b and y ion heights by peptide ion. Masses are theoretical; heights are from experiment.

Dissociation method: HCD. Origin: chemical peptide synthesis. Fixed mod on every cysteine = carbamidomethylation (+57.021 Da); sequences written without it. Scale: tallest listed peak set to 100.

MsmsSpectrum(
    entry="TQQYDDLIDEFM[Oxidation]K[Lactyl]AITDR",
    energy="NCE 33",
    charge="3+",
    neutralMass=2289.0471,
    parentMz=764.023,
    mz=[391.194, 575.315, 775.431, 175.119, 504.278, 230.114, 864.373, 922.466, 1313.604, 358.172, 290.146, 1069.535, 751.289, 636.262, 977.457, 770.390, 1198.577, 521.235, 535.271, 1426.688, 461.737],
    intensity=[100, 91, 72, 69, 66, 46, 31, 29, 25, 20, 18, 18, 15, 11, 11, 10, 8, 7, 7, 6, 5],
    ann=["y3", "y5", "y6", "y1", "y4", "b2", "b7", "y7", "y10", "b3", "y2", "y8", "b6", "b5", "b8", "y12(2+)", "y9", "b4", "y8(2+)", "y11", "y7(2+)"]
)

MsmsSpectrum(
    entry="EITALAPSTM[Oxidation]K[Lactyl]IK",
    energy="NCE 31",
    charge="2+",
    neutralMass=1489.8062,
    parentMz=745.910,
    mz=[892.481, 963.518, 415.219, 243.134, 446.744, 1076.602, 344.182, 398.218, 147.113, 528.303, 460.313, 708.396, 1248.687, 795.428, 482.263, 1147.639, 599.340, 607.348, 260.197, 1231.624, 1344.708],
    intensity=[100, 42, 26, 20, 14, 14, 13, 8, 7, 5, 5, 4, 4, 4, 4, 3, 3, 3, 3, 1, 1],
    ann=["y7", "y8", "b4", "b2", "y7(2+)", "y9", "b3", "y6(2+)", "y1", "b5", "y3", "y5", "y11", "y6", "y8(2+)", "y10", "b6", "y4", "y2", "b11", "b12"]
)

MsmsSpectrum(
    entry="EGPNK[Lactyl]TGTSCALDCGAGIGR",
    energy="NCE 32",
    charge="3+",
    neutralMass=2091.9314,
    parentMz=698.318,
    mz=[530.305, 402.246, 232.140, 175.119, 473.283, 429.204, 598.283, 345.224, 756.352, 398.167, 857.400, 944.432, 187.071, 846.354, 905.415, 350.169, 848.393, 1288.584, 345.671, 982.452],
    intensity=[100, 77, 77, 45, 41, 33, 28, 13, 11, 11, 11, 9, 5, 4, 2, 2, 1, 1, 1, 1],
    ann=["y6", "y4", "y2", "y1", "y5", "b8(2+)", "b5", "y3", "b7", "b4", "b8", "b9", "b2", "b16(2+)", "y17(2+)", "b6(2+)", "y16(2+)", "b12", "y7(2+)", "y19(2+)"]
)

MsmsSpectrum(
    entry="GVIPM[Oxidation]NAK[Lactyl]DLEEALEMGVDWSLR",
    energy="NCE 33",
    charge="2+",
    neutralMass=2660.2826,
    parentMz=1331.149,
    mz=[175.119, 561.314, 1276.635, 1092.514, 1534.721, 832.431, 288.203, 676.341, 1647.805, 1762.832, 1405.678, 963.472, 1205.598, 375.235, 1196.562, 157.097],
    intensity=[100, 78, 63, 46, 45, 44, 40, 40, 38, 37, 35, 33, 25, 21, 20, 16],
    ann=["y1", "y4", "y11", "y9", "y13", "y7", "y2", "y5", "y14", "y15", "y12", "y8", "y10", "y3", "y20(2+)", "b2"]
)

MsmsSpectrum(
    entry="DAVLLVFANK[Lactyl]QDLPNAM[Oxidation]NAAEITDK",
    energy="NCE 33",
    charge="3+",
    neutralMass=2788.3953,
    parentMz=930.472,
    mz=[286.140, 399.224, 1290.599, 512.308, 187.071, 645.803, 363.187, 676.351, 476.271, 611.376, 861.431, 262.140, 147.113, 747.388, 1079.504, 1008.467, 605.314, 1143.641, 1518.710, 1193.547, 1403.683, 1016.486, 758.445, 829.482, 702.345],
    intensity=[100, 71, 61, 42, 39, 33, 33, 19, 18, 17, 16, 14, 14, 12, 12, 11, 11, 8, 8, 7, 7, 5, 4, 3, 2],
    ann=["b3", "b4", "y12", "b5", "b2", "y12(2+)", "y3", "y6", "y4", "b6", "y8", "y2", "y1", "y7", "y10", "y9", "y5", "b10", "y14", "y11", "y13", "y18(2+)", "b7", "b8", "y13(2+)"]
)

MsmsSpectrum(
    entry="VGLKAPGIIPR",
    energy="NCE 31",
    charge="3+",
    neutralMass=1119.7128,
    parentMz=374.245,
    mz=[652.414, 272.172, 723.451, 385.256, 623.388, 511.329, 736.472, 175.119, 555.361, 426.277, 326.711, 498.340, 469.313, 157.097, 136.589, 482.819, 398.276, 851.546, 312.197, 193.132, 362.229, 368.739, 849.556, 283.687, 235.160, 425.281, 566.366],
    intensity=[100, 85, 42, 41, 38, 36, 33, 28, 21, 13, 12, 12, 11, 10, 6, 5, 4, 4, 3, 2, 1, 1, 1, 1, 1, 1, 1],
    ann=["y6", "y2", "y7", "y3", "b7", "y10(2+)", "b8", "y1", "y5", "y8(2+)", "y6(2+)", "y4", "b5", "b2", "y2(2+)", "y9(2+)", "b4", "y8", "b7(2+)", "y3(2+)", "y7(2+)", "b8(2+)", "b9", "b6(2+)", "b5(2+)", "b9(2+)", "b6"]
)

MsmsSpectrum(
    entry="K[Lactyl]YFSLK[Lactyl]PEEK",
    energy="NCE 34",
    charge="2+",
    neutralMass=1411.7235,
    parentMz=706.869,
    mz=[502.251, 1049.551, 364.187, 902.483, 147.113, 702.367, 276.155, 1212.615, 511.255, 815.451],
    intensity=[100, 48, 27, 27, 25, 23, 20, 14, 12, 8],
    ann=["y4", "y8", "b2", "y7", "y1", "y5", "y2", "y9", "b3", "y6"]
)